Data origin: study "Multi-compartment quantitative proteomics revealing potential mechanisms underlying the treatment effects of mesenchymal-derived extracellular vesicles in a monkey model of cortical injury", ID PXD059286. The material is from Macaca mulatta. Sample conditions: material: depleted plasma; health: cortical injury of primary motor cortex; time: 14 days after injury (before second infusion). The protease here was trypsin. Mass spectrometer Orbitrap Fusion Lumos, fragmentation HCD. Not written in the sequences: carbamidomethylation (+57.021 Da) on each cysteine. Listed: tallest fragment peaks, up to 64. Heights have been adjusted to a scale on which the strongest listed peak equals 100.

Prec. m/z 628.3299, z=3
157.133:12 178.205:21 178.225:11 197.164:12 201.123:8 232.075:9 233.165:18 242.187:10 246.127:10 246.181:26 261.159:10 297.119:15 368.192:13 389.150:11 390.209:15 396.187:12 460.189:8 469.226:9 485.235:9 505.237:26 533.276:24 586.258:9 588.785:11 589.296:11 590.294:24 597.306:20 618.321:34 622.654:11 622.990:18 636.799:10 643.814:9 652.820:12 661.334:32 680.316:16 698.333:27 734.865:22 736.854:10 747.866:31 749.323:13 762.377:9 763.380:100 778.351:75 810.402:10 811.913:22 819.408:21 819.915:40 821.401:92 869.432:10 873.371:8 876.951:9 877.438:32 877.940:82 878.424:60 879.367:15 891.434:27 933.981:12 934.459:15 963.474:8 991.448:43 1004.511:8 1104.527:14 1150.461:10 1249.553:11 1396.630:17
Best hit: KLFVTN[Deamidated]GERMPFSEVK
ID confidence: 85%
Alternative assignments: something unlisted, 15%
Monoisotopic mass: 1881.9659 Da; Error: +1.1 ppm; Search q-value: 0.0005; Order not shown by the fragments: T5-N6, G7-E14, V15-K16
Fragment annotation: 242.19 b2, 246.18 y2, 590.29 y10++, 622.65 prec-NH3+++, 622.99 prec-NH3+++ 13C, 698.33 y12++, 747.87 y13++, 810.40 b14-H2O++, 819.41 b14++, 819.92 b14++ 13C, 821.40 y14++, 869.43 y15-NH3++, 877.94 y15++